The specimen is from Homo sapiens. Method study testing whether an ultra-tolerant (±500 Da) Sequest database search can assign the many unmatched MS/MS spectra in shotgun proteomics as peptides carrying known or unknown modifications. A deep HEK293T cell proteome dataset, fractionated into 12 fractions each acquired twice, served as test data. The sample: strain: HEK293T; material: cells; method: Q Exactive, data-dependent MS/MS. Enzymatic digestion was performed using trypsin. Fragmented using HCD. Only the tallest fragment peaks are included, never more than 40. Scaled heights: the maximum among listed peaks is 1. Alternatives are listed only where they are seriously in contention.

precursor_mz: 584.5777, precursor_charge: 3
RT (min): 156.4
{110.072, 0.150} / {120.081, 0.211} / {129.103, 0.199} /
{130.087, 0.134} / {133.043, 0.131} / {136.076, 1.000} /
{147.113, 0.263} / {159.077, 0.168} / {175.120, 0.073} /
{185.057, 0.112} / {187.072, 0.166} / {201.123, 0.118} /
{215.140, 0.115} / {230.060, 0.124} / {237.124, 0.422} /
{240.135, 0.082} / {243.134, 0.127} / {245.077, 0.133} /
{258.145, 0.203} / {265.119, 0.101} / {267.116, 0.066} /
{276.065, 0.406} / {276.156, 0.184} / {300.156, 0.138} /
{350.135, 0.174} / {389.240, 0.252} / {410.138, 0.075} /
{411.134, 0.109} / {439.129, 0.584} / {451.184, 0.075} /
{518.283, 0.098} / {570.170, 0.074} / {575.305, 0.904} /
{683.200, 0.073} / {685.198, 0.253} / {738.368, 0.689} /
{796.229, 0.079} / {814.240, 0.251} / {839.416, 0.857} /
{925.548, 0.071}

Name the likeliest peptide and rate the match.
C[+57.0215]DYMDEVTYGELEK
Estimated confidence: confident, 99%

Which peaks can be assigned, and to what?
129.10 (y1-H2O), 130.09 (y1-NH3), 133.04 (a1), 136.08 (imm(Y)), 147.11 (y1), 159.08 (GE-CO internal), 187.07 (GE internal), 201.12 (VT internal), 215.14 (EL-CO internal), 237.12 (TY-CO internal), 243.13 (EL internal), 245.08 (DE internal), 258.15 (y2-H2O), 265.12 (TY internal), 276.07 (b2), 276.16 (y2), 300.16 (GEL internal), 350.14 (YGE internal), 389.24 (y3), 410.14 (DYM internal), 411.13 (a3), 439.13 (b3), 451.18 (TYGE internal), 518.28 (y4), 570.17 (b4), 575.31 (y5), 685.20 (b5), 738.37 (y6), 796.23 (b6-H2O), 814.24 (b6), 839.42 (y7)

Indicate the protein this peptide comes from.
Heterogeneous nuclear ribonucleoprotein U-like protein 2 (HNRNPUL2, Q1KMD3), residues 602 to 615.

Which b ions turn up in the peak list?
b2, b3, b4, b5 and b6.

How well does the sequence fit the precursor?
The calculated m/z equals 584.5761; accordingly, the error equals +2.7 ppm.

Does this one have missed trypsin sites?
None.